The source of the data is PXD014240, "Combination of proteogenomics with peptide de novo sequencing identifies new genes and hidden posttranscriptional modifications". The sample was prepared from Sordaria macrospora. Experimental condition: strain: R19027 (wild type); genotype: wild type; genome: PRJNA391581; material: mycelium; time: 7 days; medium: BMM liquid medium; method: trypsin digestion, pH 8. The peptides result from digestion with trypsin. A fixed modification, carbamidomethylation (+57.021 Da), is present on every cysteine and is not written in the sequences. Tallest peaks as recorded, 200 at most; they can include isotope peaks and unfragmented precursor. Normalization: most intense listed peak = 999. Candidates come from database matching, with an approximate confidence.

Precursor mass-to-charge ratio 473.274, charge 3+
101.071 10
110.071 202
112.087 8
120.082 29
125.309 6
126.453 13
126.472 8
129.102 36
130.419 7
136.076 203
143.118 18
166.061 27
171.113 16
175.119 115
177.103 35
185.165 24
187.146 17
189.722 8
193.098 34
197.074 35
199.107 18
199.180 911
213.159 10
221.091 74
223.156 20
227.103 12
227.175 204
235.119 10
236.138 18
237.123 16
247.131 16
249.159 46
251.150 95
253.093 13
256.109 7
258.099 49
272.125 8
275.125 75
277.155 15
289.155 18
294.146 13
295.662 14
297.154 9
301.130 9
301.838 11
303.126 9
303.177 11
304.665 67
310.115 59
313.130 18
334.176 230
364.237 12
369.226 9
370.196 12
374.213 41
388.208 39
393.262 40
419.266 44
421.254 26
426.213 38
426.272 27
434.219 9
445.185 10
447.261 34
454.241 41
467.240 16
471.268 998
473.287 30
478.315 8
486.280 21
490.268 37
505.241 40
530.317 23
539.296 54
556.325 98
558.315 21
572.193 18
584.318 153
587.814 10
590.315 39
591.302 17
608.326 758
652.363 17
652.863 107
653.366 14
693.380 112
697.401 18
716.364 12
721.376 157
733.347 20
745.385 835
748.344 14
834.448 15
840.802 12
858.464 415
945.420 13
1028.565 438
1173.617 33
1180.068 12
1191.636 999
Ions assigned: 175.119 -> y(1); 303.177 -> y(2); 374.213 -> y(3); 471.268 -> y(4); 236.138 -> y(4)^2; 608.326 -> y(5); 304.665 -> y(5)^2; 745.385 -> y(6); 858.464 -> y(7); 486.280 -> y(8)^2; 1028.565 -> y(9); 1191.636 -> y(10); 652.863 -> y(11)^2; 227.175 -> b(2); 447.261 -> b(4); 558.315 -> b(10)^2; 454.241 -> y(4)-NH3; 591.302 -> y(5)-NH3; 587.814 -> y(10)-NH3^2; 199.180 -> a(2); 419.266 -> a(4); 143.118 -> internal GI-CO; 171.113 -> internal GI; 193.098 -> internal YG-CO; 221.091 -> internal YG; 223.156 -> internal LH-CO; 235.119 -> internal HP; 247.131 -> internal HH-CO; 249.159 -> internal IY-CO; 251.150 -> internal LH; 275.125 -> internal HH; 277.155 -> internal IY; 297.154 -> internal PAQ; 334.176 -> internal IYG; 364.237 -> internal ILH; 388.208 -> internal LHH; 421.254 -> internal GILH; 101.071 -> Q immonium; 110.071 -> H immonium; 112.087 -> R-NH3 immonium; 136.076 -> Y immonium; 653.366 -> y(11)^2 13C
Peptide matches:
1. IIYGILHHPAQR: confident
PTMs: none; Chemical formula: C66H104N20O15; Calculated mass: 1416.7990 Da; Intensity explained: 82%; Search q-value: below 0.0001; Protein's organism: Sordaria macrospora